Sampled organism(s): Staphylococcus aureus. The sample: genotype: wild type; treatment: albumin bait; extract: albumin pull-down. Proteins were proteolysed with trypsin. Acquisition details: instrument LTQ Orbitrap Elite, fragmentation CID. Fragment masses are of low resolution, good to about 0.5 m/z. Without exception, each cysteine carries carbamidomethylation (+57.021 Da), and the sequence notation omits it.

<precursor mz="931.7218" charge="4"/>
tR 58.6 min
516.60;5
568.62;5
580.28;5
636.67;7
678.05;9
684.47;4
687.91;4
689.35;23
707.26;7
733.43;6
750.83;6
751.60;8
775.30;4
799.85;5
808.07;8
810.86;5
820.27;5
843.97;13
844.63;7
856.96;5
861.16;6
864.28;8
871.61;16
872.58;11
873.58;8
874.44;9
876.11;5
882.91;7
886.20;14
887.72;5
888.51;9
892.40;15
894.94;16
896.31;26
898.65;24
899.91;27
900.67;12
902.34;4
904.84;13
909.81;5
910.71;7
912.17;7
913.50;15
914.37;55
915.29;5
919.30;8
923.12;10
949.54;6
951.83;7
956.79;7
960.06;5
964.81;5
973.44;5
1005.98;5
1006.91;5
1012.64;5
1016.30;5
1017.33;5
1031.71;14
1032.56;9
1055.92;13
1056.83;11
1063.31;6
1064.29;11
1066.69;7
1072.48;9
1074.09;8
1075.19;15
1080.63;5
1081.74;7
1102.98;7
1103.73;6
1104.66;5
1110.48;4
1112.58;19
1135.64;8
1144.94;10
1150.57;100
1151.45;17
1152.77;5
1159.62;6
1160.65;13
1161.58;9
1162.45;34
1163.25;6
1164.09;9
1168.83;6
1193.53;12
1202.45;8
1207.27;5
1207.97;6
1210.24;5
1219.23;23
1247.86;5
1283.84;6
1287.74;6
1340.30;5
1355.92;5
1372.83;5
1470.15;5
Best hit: FKDLGEEHFKGLVLIAFSQYLQQCPFDEHVK selected as M+1
Conf.: 45%
Also possible: FKDLGEEHFKGLVLIAFSQ[+0.9840]YLQQCPFDEHVK 10%; FKDLGEEHFKGLVLIAFSQYLQ[+0.9840]QCPFDEHVK 5%
Measured neutral mass: 3722.858 Da (M+1 peak)
Assigned peaks, assuming the first:
b20++: 1162.45
b16++: 899.91
y7: 871.61
y8: 1031.71
y17++: 1055.92
y7 13C: 872.58
y22+++: 874.44
y8 13C: 1032.56
y9: 1159.62
b19++: 1080.63